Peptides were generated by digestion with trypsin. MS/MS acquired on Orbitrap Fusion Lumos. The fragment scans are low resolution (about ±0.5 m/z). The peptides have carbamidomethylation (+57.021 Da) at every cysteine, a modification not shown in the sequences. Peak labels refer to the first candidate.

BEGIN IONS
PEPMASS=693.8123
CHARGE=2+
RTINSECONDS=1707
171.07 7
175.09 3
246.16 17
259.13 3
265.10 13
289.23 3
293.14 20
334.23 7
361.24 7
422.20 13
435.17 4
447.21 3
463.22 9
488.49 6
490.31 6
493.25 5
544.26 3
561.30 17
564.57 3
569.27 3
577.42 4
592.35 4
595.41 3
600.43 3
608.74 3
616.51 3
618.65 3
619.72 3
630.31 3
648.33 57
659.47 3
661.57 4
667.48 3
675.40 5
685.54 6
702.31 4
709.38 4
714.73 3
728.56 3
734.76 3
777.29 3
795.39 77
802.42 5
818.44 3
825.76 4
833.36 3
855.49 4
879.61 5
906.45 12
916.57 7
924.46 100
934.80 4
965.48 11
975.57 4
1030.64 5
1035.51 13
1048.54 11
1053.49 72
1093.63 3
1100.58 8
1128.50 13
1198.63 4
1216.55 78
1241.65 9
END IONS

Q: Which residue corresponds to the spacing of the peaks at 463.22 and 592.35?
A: The separation is 129.13, consistent with glutamate (E) at residue mass 129.04.

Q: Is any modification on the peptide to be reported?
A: No, there is none to report.

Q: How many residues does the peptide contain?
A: Its length is 12 residues.

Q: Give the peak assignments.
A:
y1 +R	175.09
y2 +A	246.16
y3 +D	361.24
y4 +E	490.31
y5 +A	561.30
y6 +S	648.33
y7 +F	795.39
y8 +E	924.46
y9 +E	1053.49
y10 +Y	1216.55
b2 +AV	171.07
b3 +Y	334.23
b4 +E	463.22
b5 +E	592.35
y5-NH3	544.26
y6-H2O	630.31
y8-H2O	906.45
y9-H2O	1035.51
y10-H2O	1198.63
a4	435.17

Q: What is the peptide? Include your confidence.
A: AVYEEFSAEDAR (0.99)

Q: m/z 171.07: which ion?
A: Peak at m/z 171.07, assigned b2: the first 2 residues (AV), charge 1+.

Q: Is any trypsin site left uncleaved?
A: No site was missed.